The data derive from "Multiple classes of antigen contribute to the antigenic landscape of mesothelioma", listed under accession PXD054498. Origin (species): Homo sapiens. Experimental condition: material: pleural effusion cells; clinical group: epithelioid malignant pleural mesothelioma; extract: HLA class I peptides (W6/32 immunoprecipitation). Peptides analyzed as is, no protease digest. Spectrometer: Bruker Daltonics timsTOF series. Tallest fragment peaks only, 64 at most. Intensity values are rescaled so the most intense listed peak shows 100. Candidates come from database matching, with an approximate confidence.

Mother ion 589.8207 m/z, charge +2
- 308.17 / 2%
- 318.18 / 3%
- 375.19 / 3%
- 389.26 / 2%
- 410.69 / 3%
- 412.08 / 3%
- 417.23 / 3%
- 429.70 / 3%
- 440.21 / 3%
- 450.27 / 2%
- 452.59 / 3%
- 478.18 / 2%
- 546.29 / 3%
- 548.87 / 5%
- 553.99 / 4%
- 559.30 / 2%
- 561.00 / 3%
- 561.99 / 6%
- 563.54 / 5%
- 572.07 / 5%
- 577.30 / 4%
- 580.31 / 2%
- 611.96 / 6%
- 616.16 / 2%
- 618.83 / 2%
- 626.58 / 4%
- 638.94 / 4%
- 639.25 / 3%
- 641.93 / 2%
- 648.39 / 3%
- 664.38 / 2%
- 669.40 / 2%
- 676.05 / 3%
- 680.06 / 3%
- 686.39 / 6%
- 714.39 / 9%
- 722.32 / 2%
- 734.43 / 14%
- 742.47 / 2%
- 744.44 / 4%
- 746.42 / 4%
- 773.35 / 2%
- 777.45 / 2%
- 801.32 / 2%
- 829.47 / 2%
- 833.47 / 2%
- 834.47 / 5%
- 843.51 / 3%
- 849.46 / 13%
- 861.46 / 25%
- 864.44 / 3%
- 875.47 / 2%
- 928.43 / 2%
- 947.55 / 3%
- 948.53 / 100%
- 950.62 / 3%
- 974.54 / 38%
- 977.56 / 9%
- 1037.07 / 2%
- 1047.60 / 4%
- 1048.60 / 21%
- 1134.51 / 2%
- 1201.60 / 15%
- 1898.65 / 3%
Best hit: MVVDRLFLW
Est. probability: 0.99
Close rivals: n/a
Calculated monoisotopic mass: 1177.6318 Da | Explained intensity: 51% | Backbone bonds with an ion: 7 of 8 | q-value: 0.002 | Measured neutral mass: 1177.627 Da | Stretches of unproven order: R5-L6
Labelled peaks: y7 (948.53), b8 (974.54), b7 (861.46), y5 (734.43), y6 (849.46), b6 (714.39), y8 (1047.60), y2 (318.18), a7 (833.47)